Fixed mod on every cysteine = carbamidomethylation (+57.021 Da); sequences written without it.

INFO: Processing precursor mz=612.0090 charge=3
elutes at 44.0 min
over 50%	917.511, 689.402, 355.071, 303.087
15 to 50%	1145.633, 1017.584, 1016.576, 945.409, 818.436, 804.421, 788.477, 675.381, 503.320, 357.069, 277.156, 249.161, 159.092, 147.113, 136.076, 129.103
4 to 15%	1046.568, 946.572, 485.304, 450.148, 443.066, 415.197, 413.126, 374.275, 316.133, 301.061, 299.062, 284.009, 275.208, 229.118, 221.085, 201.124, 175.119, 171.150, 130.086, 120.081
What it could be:
  ILREYLEVEWEVKK	very high
Molecular formula: C86H136N20O24; Calculated monoisotopic mass: 1833.0036 Da; Precursor error: +0.8 ppm; Intensity explained: 65%; Cleavages seen: 10 of 13; Protein match: Sentrin-specific protease 6 (SENP6, Q9GZR1); Protein positions: 990-1003
Ion assignments:
- 147.113: y1
- 275.208: y2
- 374.275: y3
- 503.320: y4
- 689.402: y5
- 818.436: y6
- 1046.568: y8
- 804.421: y12(2+)
- 675.381: b5
- 788.477: b6
- 917.511: b7
- 1016.576: b8
- 1145.633: b9
- 129.103: y1-18
- 130.086: y1-17
- 485.304: y4-18
- 201.124: int. EV-28
- 229.118: int. EV
- 249.161: int. YL-28
- 277.156: int. YL
- 316.133: int. EW
- 415.197: int. VEW
- 136.076: Y immonium
- 159.092: W immonium
- 1017.584: b8 13C

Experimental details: The sample was taken from Homo sapiens. Peptides were produced with trypsin as the protease. Fragmentation technique: HCD.